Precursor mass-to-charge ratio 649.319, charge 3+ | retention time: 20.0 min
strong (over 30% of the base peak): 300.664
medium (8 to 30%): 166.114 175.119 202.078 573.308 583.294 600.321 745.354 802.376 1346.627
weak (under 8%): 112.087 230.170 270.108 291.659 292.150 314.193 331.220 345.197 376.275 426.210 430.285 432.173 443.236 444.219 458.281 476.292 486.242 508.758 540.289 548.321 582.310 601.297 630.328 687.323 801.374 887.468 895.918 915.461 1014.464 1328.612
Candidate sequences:
1. [+229.1629]-DLN[+0.9840]GN[+0.9840]GITGSADPGDRR | firm, 99%
Matched intensity: 89%
Bonds covered: 10 of 16
Precursor neutral mass: 1944.935 Da
Order not shown by the fragments: T8-D12, P13-D15
Ions assigned: 112.087 [immonium R-17], 166.114 [y2^2], 175.119 [y1], 230.170 [cleaved tag], 270.108 [DPG internal], 291.659 [y5-18^2], 292.150 [y5-17^2], 300.664 [y5^2], 314.193 [y2-17], 331.220 [y2], 345.197 [b1], 426.210 [PGDR internal], 430.285 [a2], 458.281 [b2], 486.242 [y4-17], 573.308 [b3], 582.310 [y5-18], 583.294 [y5-17], 600.321 [y5], 601.297 [y12^2], 630.328 [b4], 687.323 [y14^2], 745.354 [b5], 801.374 [y16^2], 802.376 [b6], 887.468 [a7], 915.461 [b7], 1014.464 [y10-17], 1328.612 [b12-18], 1346.627 [b12]

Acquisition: Sample from Chryseobacterium sp. P567. The sample: strain: WX1; material: cells; time: 24 h; medium: doxycycline degradation medium. The protease used was trypsin. These are HCD spectra acquired on Orbitrap Exploris 480.